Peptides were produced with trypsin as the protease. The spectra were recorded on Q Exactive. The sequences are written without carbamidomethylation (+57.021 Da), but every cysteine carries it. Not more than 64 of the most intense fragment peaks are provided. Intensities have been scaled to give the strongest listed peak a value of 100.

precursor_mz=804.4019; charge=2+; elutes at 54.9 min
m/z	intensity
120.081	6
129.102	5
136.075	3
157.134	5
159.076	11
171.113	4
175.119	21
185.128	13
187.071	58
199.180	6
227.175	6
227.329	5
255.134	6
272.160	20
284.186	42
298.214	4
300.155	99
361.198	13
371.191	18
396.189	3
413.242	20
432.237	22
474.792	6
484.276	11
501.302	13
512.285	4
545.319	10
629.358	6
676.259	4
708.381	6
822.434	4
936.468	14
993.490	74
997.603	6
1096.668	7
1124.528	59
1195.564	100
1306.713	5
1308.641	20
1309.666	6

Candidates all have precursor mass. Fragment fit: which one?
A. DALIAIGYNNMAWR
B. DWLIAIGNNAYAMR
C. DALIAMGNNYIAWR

Answer: C
Per candidate, the matched b and y ions number 10 for A, 2 for B and 14 for C.

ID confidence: 99%
What each peak is: imm Y (136.075) | internal-AL-CO (157.134) | a2 (159.076) | y1 (175.119) | internal-AL (185.128) | b2 (187.071) | internal-LI-CO (199.180) | internal-LI (227.175) | a3 (272.160) | internal-ALI (298.214) | b3 (300.155) | y2 (361.198) | b4 (413.242) | y3 (432.237) | b5 (484.276) | y4 (545.319) | y5 (708.381) | y7 (936.468) | y8 (993.490) | y9 (1124.528) | y10 (1195.564) | y11 (1308.641)